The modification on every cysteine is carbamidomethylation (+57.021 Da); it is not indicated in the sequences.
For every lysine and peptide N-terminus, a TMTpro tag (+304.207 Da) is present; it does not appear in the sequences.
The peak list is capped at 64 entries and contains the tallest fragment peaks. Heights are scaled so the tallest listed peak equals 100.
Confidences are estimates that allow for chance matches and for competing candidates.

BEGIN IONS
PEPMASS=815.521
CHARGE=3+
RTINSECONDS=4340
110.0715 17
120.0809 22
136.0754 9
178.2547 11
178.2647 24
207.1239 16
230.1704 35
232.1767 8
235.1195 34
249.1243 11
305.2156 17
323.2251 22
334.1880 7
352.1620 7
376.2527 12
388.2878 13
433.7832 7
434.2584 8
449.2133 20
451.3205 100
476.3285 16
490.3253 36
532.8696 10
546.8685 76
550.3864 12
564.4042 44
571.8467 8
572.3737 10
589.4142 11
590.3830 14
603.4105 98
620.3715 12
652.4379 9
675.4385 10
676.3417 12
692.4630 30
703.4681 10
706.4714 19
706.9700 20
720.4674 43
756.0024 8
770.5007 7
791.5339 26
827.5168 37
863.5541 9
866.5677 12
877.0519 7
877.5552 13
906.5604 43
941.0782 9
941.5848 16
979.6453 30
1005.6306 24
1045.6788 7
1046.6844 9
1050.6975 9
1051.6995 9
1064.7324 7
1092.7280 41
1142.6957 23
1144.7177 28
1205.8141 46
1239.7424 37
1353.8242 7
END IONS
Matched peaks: 451.3205 y1, 564.4042 y2, 692.4630 y3, 791.5339 y4, 906.5604 y5, 1005.6306 y6, 1142.6957 y7, 571.8467 y7++, 1239.7424 y8, 620.3715 y8++, 434.2584 b1, 866.5677 b2, 433.7832 b2++, 979.6453 b3, 490.3253 b3++, 1092.7280 b4, 546.8685 b4++, 1205.8141 b5, 603.4105 b5++, 720.4674 b7++, 827.5168 b9++, 877.0519 b10++, 941.0782 b11++, 675.4385 y3-NH3, 1064.7324 a4, 207.1239 PH-CO internal, 235.1195 PH internal, 334.1880 PHV internal, 352.1620 HVD internal, 449.2133 PHVD internal, 676.3417 PHVDVQ internal, 110.0715 immonium H, 305.2156 intact tag, 877.5552 b10++ isotope, 941.5848 b11++ isotope
Proposed sequence: EKLILPHVDVQLK (near certain, 99%)
Formula: C95[13C]21H197N21[15N]6O28
Intensity explained: 71%
Bonds covered: 12 of 12
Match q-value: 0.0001
From protein: Isocitrate dehydrogenase [NADP], mitochondrial (Idh2, P54071)
Taxon: Mus musculus
Observed mass: 2443.541 Da
Residues the ladder does not order: none

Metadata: Organism of origin: Mus musculus. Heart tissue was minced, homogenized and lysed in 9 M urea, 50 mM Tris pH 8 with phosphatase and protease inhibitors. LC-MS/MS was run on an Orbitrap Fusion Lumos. Sample details: material: heart. Protease used: trypsin. Peptides were fragmented with HCD and the spectra were recorded on Orbitrap Fusion Lumos.